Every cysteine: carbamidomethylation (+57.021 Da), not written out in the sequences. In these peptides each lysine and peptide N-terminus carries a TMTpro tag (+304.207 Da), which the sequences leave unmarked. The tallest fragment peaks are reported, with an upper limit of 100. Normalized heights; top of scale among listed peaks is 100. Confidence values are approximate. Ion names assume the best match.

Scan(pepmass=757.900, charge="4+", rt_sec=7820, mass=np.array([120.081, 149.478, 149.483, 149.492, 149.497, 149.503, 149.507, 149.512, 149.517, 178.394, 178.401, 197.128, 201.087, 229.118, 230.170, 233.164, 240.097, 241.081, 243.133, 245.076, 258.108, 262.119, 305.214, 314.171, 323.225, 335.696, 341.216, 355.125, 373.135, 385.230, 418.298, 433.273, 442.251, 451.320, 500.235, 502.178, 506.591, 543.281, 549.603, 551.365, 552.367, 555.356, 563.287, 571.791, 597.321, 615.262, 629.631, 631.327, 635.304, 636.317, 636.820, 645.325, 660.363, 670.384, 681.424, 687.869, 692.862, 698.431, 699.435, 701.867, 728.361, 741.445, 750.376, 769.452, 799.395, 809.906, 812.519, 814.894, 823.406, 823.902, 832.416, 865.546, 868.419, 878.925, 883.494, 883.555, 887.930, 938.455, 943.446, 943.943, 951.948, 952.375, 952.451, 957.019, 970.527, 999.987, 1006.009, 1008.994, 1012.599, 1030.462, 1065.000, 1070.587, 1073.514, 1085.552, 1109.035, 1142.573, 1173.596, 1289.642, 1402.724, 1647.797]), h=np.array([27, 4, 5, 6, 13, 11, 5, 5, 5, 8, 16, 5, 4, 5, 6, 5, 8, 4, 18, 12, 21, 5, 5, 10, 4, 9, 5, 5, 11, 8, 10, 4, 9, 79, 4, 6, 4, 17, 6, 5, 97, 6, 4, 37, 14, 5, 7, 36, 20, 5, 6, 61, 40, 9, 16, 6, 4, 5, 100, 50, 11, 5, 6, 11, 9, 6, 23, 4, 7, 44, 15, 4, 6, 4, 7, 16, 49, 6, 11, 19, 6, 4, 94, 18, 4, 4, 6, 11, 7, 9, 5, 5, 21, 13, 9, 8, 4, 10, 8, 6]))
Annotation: 451.320: y1, 552.367: y2, 699.435: y3, 812.519: y4, 883.555: y5, 1012.599: y6, 418.298: b1, 555.356: b2, 670.384: b3, 335.696: b3++, 769.452: b4, 385.230: b4++, 883.494: b5, 442.251: b5++, 970.527: b6, 1085.552: b7, 543.281: b7++, 1142.573: b8, 571.791: b8++, 1289.642: b9, 645.325: b9++, 1402.724: b10, 701.867: b10++, 823.902: b12++, 887.930: b13++, 952.451: b14++, 1008.994: b15++, 1073.514: b16++, 1109.035: b17++, 681.424: y3-H2O, 341.216: y3-H2O++, 865.546: y5-H2O, 433.273: y5-H2O++, 636.317: b9-H2O++, 692.862: b10-H2O++, 750.376: b11-H2O++, 814.894: b12-H2O++, 878.925: b13-H2O++, 943.446: b14-H2O++, 943.943: b14-NH3++, 999.987: b15-H2O++, 1065.000: b16-NH3++, 201.087: int EA, 229.118: int LD, 240.097: int EQ-H2O, 243.133: int EL, 245.076: int DE, 258.108: int EQ, 314.171: int LEA, 355.125: int DEQ-H2O, 373.135: int DEQ, 500.235: int EQEL, 502.178: int DEQE, 120.081: immonium F, 305.214: tag ion, 636.820: b9-H2O++ isotope
Matches:
  LHDVNSDGFLDEQELEALFTK (confidence 99%)
Chemical formula: C123[13C]14H212N28[15N]4O44
Calculated mass: 3027.5686 Da
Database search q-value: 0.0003
Species: Homo sapiens
Observed mass: 3027.571 Da
Residues whose order the peaks leave open: D11-E12

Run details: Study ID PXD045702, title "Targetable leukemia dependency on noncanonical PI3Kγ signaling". Sample source (organism): Homo sapiens. The study examines the dependency of acute leukemia cells on noncanonical PI3Kγ signaling, including PAK1 as a substrate, and the effects of the PI3Kγ inhibitor eganelisib. These runs are two injections of one TMTpro-18plex multiplexed phosphopeptide-enriched sample, so the conditions are mixed within each run. Experimental condition: extract: phosphopeptide enrichment (Fe-NTA). Digested with trypsin. Note that the data were acquired on Orbitrap Fusion Lumos with HCD fragmentation.